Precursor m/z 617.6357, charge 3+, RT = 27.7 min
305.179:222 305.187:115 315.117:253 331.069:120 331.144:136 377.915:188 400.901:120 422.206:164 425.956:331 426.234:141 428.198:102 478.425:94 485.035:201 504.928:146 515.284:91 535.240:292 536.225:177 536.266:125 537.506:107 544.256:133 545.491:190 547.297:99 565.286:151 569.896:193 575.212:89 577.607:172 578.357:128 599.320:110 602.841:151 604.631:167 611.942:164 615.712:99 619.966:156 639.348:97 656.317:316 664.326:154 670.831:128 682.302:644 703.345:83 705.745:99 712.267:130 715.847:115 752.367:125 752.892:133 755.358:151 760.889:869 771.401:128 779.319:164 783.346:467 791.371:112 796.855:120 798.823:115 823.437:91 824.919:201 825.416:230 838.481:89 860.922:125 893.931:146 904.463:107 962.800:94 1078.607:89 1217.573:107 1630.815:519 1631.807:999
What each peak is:
- 305.179: y3
- 331.144: b3
- 428.198: b4
- 535.240: y5
- 639.348: internal-PLKDGQ
- 682.302: y6
- 703.345: y13-H2O^2+
- 752.367: y14-NH3^2+
- 760.889: y14^2+
- 783.346: y7
- 824.919: y15^2+
- 825.416: y15^2+ isotope
- 1630.815: y15-H2O
- 1631.807: y15-NH3
Possible identities:
* MAQPLKDGQVTFDDGTK 90%
Modified residues: none; Calculated mass: 1849.8880 Da; Error: -1.5 ppm; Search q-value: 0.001; Protein: Cytochrome c1 (CCNA_00507, A0A0H3C704); Measured neutral mass: 1849.885 Da; Termini: one end was not made by the enzyme

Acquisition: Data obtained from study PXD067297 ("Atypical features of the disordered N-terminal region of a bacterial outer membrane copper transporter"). The material is from Caulobacter vibrioides NA1000. Experimental condition: strain: NA1000; medium: PYE. Peptides were generated by digestion with trypsin. The data come from timsTOF Pro.